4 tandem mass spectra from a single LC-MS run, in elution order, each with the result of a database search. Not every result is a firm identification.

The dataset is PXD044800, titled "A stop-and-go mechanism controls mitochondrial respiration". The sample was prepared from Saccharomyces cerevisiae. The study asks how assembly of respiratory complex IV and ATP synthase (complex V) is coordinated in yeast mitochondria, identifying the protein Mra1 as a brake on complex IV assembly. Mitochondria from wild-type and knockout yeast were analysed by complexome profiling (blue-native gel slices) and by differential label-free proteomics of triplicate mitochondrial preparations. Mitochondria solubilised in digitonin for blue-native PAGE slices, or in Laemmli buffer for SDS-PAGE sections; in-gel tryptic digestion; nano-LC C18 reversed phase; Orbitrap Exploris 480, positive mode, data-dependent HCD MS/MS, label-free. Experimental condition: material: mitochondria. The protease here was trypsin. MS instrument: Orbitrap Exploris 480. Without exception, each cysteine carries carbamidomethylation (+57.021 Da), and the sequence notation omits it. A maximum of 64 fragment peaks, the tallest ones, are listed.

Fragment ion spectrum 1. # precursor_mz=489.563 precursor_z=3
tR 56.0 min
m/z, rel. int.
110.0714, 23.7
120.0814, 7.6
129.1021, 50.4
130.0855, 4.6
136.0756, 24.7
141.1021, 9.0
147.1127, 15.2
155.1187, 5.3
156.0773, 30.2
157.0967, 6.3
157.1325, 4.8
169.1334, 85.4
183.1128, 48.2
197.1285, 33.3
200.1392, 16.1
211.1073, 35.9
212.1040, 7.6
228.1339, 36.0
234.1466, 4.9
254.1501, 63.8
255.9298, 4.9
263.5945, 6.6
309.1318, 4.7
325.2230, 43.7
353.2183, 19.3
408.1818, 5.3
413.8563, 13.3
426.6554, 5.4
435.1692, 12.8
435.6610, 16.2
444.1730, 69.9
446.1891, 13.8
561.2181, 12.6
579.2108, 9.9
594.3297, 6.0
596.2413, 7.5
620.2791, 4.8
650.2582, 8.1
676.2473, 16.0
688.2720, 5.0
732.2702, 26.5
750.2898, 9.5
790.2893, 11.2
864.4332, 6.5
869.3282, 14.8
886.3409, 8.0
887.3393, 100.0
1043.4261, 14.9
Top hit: LNPVGVPNDDHH(+15.99)H
ID confidence: 65%
Observed mass: 1465.667 Da
Fragment annotation: immonium H 110.0714; internal-VG-CO 129.1021; y1 156.0773; internal-VG 157.0967; internal-PV-CO 169.1334; internal-PV 197.1285; a2 200.1392; b2-NH3 211.1073; internal-NP 212.1040; b2 228.1339; internal-PVG 254.1501; y2 309.1318; internal-PVGV 353.2183; y11^3 413.8563; y7-H2O^2 435.1692; y7-NH3^2 435.6610; y7^2 444.1730; y3 446.1891; y4 561.2181; y11^2 620.2791; y5 676.2473; internal-PNDDHH(+15.99) 732.2702; y6 790.2893; y7-H2O 869.3282; y7 887.3393; y9 1043.4261

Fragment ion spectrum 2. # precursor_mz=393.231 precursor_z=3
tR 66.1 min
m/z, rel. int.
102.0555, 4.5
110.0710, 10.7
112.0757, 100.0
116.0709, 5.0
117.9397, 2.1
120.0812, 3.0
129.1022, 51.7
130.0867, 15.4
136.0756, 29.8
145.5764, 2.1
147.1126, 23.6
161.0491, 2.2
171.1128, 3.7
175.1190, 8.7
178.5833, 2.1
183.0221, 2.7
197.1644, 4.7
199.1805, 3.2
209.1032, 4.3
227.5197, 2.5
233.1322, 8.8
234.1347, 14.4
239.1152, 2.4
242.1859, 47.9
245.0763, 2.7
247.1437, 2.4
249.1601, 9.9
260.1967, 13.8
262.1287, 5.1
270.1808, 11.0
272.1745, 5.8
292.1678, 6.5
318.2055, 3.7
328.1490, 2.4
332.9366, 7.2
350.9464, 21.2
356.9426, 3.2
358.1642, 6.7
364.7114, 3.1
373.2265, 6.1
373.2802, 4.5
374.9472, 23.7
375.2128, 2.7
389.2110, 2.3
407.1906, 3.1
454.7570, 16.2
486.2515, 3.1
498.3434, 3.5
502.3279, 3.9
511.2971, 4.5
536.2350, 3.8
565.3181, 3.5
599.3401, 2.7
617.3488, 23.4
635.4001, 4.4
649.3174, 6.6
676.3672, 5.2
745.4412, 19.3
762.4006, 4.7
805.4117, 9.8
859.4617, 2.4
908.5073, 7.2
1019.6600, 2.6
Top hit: K(+27.99)LYKDEIIK
ID confidence: 80%
Close rivals: (+27.99)-KLYKDEIIK 10%
Source protein: Dihydrolipoyllysine-residue succinyltransferase component of 2-oxoglutarate dehydrogenase complex, mitochondrial (KGD2, P19262)
Protein's organism: Saccharomyces cerevisiae
Observed mass: 1176.671 Da
Fragment annotation for the first candidate: immonium E 102.0555; a1 129.1022; y1-NH3 130.0867; immonium Y 136.0756; y1 147.1126; a2 242.1859; internal-DE 245.0763; y2 260.1967; b2 270.1808; internal-YK 292.1678; y6-NH3^2 364.7114; y6^2 373.2265; y3 373.2802; internal-YKD 407.1906; y7^2 454.7570; internal-KDEI 486.2515; y4 502.3279; y8^2 511.2971; internal-YKDE 536.2350; y5-H2O 599.3401; y5 617.3488; b5 676.3672; y6 745.4412; b6 805.4117; y7 908.5073

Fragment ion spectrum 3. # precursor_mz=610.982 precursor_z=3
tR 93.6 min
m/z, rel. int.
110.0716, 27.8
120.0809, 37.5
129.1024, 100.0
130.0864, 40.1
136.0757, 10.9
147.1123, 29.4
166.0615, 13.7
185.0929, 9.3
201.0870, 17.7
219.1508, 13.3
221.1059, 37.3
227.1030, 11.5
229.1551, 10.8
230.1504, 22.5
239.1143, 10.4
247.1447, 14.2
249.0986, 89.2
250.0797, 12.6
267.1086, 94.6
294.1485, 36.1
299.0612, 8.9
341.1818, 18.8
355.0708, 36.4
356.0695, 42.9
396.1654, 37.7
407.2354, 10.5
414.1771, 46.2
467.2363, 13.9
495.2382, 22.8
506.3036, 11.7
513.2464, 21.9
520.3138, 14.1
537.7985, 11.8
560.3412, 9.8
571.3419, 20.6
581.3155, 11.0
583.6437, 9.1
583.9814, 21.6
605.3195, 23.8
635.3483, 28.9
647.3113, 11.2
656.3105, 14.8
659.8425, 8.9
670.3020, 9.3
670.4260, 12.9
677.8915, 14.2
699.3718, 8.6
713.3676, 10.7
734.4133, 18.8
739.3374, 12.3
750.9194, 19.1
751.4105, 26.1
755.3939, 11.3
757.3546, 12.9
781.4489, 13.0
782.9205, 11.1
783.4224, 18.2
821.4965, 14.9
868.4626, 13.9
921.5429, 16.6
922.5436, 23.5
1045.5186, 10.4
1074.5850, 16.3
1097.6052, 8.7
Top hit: no confident match
Observed mass: 1829.924 Da

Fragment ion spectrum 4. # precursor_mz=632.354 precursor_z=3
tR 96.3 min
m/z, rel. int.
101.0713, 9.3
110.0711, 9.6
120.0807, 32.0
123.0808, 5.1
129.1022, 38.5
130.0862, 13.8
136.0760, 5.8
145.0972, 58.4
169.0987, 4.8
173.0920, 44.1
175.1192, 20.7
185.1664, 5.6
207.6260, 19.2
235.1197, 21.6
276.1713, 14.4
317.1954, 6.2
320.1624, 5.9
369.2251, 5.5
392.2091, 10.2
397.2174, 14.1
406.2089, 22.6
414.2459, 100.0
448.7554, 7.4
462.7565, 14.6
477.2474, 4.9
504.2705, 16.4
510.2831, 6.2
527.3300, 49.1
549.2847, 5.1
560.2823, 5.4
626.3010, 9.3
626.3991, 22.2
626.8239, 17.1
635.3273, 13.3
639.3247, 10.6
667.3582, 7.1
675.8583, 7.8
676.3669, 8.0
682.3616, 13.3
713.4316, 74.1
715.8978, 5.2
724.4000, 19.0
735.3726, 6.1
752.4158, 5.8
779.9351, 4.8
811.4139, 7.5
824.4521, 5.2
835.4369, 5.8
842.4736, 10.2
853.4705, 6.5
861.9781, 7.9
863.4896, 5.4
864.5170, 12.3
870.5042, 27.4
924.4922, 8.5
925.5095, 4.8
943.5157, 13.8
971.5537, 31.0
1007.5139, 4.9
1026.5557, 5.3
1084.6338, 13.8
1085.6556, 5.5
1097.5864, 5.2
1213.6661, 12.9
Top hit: not identified
Observed mass: 1894.040 Da